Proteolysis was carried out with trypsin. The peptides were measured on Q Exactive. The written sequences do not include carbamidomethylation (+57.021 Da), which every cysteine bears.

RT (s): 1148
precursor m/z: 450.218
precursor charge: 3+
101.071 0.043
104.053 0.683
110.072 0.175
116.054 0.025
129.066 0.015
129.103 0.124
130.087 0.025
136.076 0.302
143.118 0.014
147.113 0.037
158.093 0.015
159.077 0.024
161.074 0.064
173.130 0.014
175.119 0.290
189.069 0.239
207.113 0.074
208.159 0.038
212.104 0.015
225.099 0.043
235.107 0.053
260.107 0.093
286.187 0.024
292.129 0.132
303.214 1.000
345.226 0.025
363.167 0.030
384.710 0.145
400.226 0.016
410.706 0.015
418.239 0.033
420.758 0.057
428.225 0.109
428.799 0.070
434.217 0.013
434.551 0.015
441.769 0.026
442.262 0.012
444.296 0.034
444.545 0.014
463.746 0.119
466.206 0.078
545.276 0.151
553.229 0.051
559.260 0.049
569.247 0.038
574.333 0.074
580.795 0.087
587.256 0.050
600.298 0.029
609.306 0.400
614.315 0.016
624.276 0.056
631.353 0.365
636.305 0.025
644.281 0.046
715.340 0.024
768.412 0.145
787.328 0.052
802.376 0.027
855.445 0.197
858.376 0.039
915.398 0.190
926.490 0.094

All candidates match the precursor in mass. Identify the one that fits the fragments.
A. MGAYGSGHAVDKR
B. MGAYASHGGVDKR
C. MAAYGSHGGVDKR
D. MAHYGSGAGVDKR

Option: B; peptide: MGAYASHGGVDKR. b and y ions matched: 11 for A, 17 for B, 11 for C and 6 for D.

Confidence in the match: 99%
Annotated peaks:
303.214: y2+
104.053: imm M
609.306: y12++
631.353: y6+
136.076: imm Y
175.119: y1+
189.069: b2+
855.445: y8+
110.072: imm H
545.276: y10++
384.710: y7++
768.412: y7+
292.129: internal GAY
463.746: y9++
428.225: y8++
926.490: y9+
260.107: b3+
580.795: y11++
466.206: b10++
574.333: y5+
207.113: internal AY-CO
161.074: a2+
235.107: internal AY
101.071: internal GA-CO
225.099: internal SH
418.239: y3+
363.167: internal GAYA
600.298: y12-H2O++
286.187: y2-NH3+
159.077: internal AS
158.093: y1-NH3+
129.066: internal GA
444.545: precursor-NH3+++